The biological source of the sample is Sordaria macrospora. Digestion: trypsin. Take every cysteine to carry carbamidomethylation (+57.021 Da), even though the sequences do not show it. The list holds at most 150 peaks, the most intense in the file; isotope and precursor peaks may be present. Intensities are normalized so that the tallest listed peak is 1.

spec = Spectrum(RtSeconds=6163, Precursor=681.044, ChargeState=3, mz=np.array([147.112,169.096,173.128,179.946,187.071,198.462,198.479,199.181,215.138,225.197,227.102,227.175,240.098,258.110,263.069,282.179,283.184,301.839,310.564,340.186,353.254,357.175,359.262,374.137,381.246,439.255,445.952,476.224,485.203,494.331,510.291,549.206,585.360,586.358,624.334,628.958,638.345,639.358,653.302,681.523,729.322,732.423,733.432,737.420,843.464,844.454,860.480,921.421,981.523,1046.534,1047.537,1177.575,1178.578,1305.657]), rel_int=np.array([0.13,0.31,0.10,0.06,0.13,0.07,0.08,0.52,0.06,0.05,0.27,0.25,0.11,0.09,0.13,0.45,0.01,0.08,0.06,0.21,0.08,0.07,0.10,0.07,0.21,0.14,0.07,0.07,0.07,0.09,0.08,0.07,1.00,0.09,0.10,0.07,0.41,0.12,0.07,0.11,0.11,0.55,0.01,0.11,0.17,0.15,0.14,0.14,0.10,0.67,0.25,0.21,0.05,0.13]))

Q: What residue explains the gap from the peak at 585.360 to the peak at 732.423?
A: The observed gap, 147.063, agrees with the residue mass of phenylalanine (F), 147.068.

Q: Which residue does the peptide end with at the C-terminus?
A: Lysine, symbol K.

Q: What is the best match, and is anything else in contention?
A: {"ILPALVEQMGEQFPELVK": 0.90}

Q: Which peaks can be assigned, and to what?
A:
- y1, 147.112
- int(PA), 169.096
- int(GE), 187.071
- a2, 199.181
- int(PE), 227.102
- b2, 227.175
- int(LPA), 282.179
- int(LPA) 13C, 283.184
- int(PEL), 340.186
- int(VEQ), 357.175
- y3, 359.262
- int(PALV), 381.246
- int(PELV), 439.255
- int(PALVE), 510.291
- y5, 585.360
- y5 13C, 586.358
- int(PALVEQ), 638.345
- y6, 732.423
- y6 13C, 733.432
- y7-NH3, 843.464
- y7, 860.480
- y9, 1046.534
- y9 13C, 1047.537
- y10, 1177.575
- y10 13C, 1178.578
- y11, 1305.657

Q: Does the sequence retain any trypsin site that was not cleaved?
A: Count: 0.

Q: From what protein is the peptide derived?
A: Alanine--tRNA ligase (ALA1, A0A8S8ZG11), residues 494 to 511.

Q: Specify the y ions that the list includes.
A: y1, y3, y5, y6, y7, y9, y10 and y11.